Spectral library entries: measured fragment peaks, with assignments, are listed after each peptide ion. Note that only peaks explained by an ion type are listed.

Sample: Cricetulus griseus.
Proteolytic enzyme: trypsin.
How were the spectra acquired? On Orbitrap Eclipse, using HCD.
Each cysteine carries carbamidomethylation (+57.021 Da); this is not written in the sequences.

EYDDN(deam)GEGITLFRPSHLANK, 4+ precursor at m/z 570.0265
881.281,53 = b8
878.463,122 = y16 2+ iso1
877.964,91 = y16 2+
863.270,36 = b8-H2O
820.451,155 = y15 2+
791.940,73 = y14 2+
766.422,49 = y7
748.410,57 = y7-H2O
727.419,644 = y13 2+
718.909,64 = y13-NH3 2+
718.413,39 = y13-H2O 2+
698.908,121 = y12 2+
642.366,999 = y11 2+
633.856,76 = y11-NH3 2+
633.361,55 = y11-H2O 2+
620.184,34 = b5-H2O
591.842,229 = y10 2+
535.300,248 = y9 2+
505.158,42 = b4-H2O
461.766,41 = y8 2+
445.278,51 = y4
428.580,95 = y11 3+
390.130,100 = b3-H2O
346.089,54 = internal-DDN(deam)
332.194,67 = y3
275.103,153 = b2-H2O
265.119,176 = a2
261.157,93 = y2
244.093,43 = internal-GEG
231.062,125 = internal-DD
203.067,71 = internal-DD-CO
187.072,63 = internal-GE
159.077,41 = internal-GE-CO
Confidence: firm

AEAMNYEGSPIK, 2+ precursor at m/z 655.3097
1109.530,794 = y10
1092.502,57 = y10-NH3
1038.493,551 = y9
907.453,952 = y8
890.429,105 = y8-NH3
889.437,54 = y8-H2O
793.409,473 = y7
630.347,455 = y6
612.337,71 = y6-H2O
501.304,356 = y5
500.182,82 = b5-NH3
444.283,106 = y4
357.250,430 = y3
317.128,78 = internal-AMN
272.125,722 = b3
260.197,95 = y2
246.091,82 = internal-MN
203.085,110 = internal-AM
201.087,999 = b2
175.090,119 = internal-AM-CO
173.092,599 = a2
147.113,353 = y1
136.076,161 = imm(Y)
130.086,156 = y1-NH3
129.102,342 = y1-H2O
Confidence: firm